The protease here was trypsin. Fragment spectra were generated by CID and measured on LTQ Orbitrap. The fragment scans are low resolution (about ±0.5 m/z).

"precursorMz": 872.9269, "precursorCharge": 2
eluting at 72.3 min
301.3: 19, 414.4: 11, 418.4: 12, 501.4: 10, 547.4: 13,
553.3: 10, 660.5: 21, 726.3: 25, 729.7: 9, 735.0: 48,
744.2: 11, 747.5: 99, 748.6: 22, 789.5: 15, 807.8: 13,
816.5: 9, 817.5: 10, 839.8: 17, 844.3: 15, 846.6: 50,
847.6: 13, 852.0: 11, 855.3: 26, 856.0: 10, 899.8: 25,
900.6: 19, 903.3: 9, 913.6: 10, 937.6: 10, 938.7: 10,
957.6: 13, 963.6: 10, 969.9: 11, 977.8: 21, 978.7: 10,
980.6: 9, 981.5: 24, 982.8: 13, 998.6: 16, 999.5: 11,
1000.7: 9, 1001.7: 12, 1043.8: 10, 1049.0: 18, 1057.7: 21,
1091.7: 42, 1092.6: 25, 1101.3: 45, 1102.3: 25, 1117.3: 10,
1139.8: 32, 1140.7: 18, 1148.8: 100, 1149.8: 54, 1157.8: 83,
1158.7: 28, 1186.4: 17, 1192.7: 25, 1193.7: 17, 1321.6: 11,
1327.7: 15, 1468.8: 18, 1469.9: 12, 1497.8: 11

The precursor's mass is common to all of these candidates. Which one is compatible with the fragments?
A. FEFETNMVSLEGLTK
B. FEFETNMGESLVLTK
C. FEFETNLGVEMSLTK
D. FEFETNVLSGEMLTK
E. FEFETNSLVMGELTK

Choice A, FEFETNMVSLEGLTK. Matched b and y ions per candidate: 16 for A, 12 for B, 10 for C, 9 for D and 10 for E.

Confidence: 99%
Labelled peaks: 418.4 = y4, 547.4 = y5, 553.3 = b4, 660.5 = y6, 735.0 = y13++, 747.5 = y7, 748.6 = y7 M+1, 846.6 = y8, 847.6 = y8 M+1, 977.8 = y9, 978.7 = y9 M+1, 980.6 = b8-H2O, 981.5 = b8-NH3, 998.6 = b8, 999.5 = b8 M+1, 1091.7 = y10, 1092.6 = y10 M+1, 1192.7 = y11, 1193.7 = y11 M+1, 1321.6 = y12, 1327.7 = b11, 1468.8 = y13, 1469.9 = y13 M+1, 1497.8 = b13